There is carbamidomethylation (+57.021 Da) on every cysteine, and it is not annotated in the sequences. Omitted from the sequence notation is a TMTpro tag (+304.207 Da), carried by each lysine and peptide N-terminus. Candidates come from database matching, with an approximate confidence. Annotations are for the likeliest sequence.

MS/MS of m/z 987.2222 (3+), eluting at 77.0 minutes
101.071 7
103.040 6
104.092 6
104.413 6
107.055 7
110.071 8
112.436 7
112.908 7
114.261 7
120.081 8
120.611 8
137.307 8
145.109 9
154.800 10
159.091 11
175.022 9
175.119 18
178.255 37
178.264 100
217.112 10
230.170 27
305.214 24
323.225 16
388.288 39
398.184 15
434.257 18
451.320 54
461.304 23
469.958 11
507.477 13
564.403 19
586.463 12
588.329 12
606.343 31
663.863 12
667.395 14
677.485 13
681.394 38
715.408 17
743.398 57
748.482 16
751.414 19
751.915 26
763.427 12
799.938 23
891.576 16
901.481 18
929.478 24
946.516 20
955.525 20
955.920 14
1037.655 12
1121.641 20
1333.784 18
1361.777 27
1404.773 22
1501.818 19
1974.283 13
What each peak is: [(451.320, "y1"), (564.403, "y2"), (677.485, "y3"), (891.576, "y5"), (1121.641, "y7"), (1404.773, "y9"), (1501.818, "y10"), (751.414, "y10^2"), (799.938, "y11^2"), (434.257, "b1"), (606.343, "b3"), (743.398, "b4"), (929.478, "b5"), (1361.777, "b6"), (681.394, "b6^2"), (588.329, "b3-18"), (715.408, "a4"), (901.481, "a5"), (1333.784, "a6"), (110.071, "immonium H"), (159.091, "immonium W"), (305.214, "intact tag"), (751.915, "y10^2 isotope")]
Plausible peptides:
1) ETAHWKPPPWN[Deamidated]DVDILK: 95%
Theoretical neutral mass: 2958.6425 Da
Precursor error: +0.8 ppm
Intensity explained: 49%
Cleavages seen: 12 of 16
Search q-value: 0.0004
Protein: NADH dehydrogenase [ubiquinone] iron-sulfur protein 2, mitochondrial (Ndufs2, Q91WD5)
Residues: 57-73
Residues the ladder does not order: T2-A3, P9-W10, N11-D12, V13-D14

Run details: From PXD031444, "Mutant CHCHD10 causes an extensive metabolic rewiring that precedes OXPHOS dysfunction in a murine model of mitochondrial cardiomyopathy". The sample material stems from Mus musculus. Sample details: material: heart. Proteins were subjected to digestion with trypsin. Run on Orbitrap Fusion Lumos, fragmented with HCD.